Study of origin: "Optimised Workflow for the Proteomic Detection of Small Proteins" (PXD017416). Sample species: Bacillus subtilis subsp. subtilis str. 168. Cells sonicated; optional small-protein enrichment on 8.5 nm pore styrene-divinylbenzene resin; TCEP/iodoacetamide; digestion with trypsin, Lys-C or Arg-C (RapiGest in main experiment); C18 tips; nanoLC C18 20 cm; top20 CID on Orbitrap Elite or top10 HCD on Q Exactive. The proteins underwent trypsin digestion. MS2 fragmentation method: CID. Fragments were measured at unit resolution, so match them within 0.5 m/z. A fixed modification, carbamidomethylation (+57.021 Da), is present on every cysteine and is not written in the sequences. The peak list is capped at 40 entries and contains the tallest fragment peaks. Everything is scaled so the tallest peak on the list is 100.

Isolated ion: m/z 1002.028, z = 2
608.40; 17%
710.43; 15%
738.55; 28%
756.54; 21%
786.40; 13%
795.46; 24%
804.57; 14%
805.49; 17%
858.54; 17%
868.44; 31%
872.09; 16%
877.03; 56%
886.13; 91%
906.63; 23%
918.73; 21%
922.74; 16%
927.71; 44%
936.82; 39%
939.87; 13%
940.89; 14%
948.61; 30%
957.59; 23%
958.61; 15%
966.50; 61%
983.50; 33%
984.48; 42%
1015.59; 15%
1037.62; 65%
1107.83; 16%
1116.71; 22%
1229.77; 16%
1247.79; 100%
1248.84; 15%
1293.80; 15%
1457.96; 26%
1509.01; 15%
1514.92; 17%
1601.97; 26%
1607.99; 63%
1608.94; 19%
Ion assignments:
710.43 y6
1037.62 y9
1247.79 y11
1457.96 y13
1514.92 y14
1601.97 y15
756.54 b9
966.50 b11
1293.80 b14
1509.01 b16
1607.99 b17
804.57 b17²⁺
886.13 b18²⁺
936.82 b19²⁺
1229.77 y11-H2O
738.55 b9-H2O
948.61 b11-H2O
1248.84 y11+i
1608.94 b17+i
Best candidate: SGASVSGPIPLPTEKSVYTI
How sure: 99%
Mods: none
Theoretical neutral mass: 2002.0623 Da
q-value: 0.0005
Species: Bacillus subtilis
Precursor neutral mass: 2002.041 Da